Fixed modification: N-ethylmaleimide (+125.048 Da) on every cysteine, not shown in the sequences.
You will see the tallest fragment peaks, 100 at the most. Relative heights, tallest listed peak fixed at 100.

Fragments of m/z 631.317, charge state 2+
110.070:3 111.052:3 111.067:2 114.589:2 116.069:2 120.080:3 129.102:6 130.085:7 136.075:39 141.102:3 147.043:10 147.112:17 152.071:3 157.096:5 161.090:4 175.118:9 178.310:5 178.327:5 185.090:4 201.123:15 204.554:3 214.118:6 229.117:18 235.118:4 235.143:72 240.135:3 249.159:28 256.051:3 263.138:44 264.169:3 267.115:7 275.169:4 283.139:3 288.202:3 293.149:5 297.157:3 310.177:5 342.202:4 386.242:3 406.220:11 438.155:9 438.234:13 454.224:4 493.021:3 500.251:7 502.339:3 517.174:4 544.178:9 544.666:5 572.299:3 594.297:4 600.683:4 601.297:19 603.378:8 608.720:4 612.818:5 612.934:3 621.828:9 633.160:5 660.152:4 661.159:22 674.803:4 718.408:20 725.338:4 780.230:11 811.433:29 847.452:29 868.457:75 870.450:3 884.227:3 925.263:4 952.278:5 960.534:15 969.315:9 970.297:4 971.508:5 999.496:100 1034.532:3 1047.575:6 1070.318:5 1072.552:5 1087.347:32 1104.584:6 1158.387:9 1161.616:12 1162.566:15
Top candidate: VYMGPIYYQK
Estimated probability: 0.99
Not ruled out: none
Mods: none
Molecular formula: C61H88N12O15S
Theoretical neutral mass: 1260.6213 Da
Share of listed intensity explained: 49%
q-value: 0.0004
Peptide ends: one end was not made by the enzyme
Assigned peaks:
* 147.11 = y1
* 275.17 = y2
* 438.23 = y3
* 601.30 = y4
* 811.43 = y6
* 406.22 = y6 2+
* 868.46 = y7
* 999.50 = y8
* 500.25 = y8 2+
* 1162.57 = y9
* 263.14 = b2
* 129.10 = y1-H2O
* 130.09 = y1-NH3
* 235.14 = a2
* 136.08 = immonium Y

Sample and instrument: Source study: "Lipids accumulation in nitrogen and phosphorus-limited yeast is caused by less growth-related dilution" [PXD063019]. Organisms in this study: Yarrowia lipolytica and Rhodotorula toruloides. Conditions of this sample: strain: IFO0880; material: cells; method: label-free data-dependent acquisition, Orbitrap Fusion Lumos. Proteins were digested with trypsin. The fragments were produced by HCD.